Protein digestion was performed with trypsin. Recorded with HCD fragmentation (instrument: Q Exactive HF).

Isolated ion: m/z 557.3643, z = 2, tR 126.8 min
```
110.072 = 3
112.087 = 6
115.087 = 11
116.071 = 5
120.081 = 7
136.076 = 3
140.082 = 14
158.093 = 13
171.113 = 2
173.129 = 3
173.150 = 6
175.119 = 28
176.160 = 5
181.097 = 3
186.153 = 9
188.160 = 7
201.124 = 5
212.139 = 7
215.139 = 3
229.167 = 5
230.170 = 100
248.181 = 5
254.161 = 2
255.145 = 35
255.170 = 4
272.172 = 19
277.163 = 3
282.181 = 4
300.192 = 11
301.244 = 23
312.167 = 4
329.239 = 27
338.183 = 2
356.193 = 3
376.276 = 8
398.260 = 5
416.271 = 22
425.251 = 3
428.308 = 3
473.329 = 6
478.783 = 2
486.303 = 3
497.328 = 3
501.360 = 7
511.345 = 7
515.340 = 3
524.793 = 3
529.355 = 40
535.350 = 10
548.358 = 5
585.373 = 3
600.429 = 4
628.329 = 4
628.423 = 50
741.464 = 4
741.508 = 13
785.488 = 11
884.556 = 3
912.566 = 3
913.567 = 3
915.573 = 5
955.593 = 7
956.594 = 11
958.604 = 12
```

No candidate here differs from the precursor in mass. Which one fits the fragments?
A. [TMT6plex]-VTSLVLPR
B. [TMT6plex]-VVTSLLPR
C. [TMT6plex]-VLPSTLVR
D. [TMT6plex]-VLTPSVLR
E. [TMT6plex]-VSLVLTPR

E, peptide [TMT6plex]-VSLVLTPR. The counts of b and y ions that match are 4 for A, 7 for B, 3 for C, 3 for D and 10 for E.

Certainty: 99%
Peaks accounted for: 175.119 -> y1 | 272.172 -> y2 | 486.303 -> y4 | 585.373 -> y5 | 785.488 -> y7 | 329.239 -> b1 | 416.271 -> b2 | 529.355 -> b3 | 628.423 -> b4 | 741.508 -> b5 | 158.093 -> y1-NH3 | 254.161 -> y2-H2O | 255.145 -> y2-NH3 | 356.193 -> y3-NH3 | 398.260 -> b2-H2O | 511.345 -> b3-H2O | 301.244 -> a1 | 501.360 -> a3 | 600.429 -> a4 | 548.358 -> precursor-H2O 2+ | 173.129 -> internal SL-CO | 201.124 -> internal SL | 215.139 -> internal LT | 282.181 -> internal SLV-H2O | 300.192 -> internal SLV | 112.087 -> imm. R-NH3 | 230.170 -> tag ion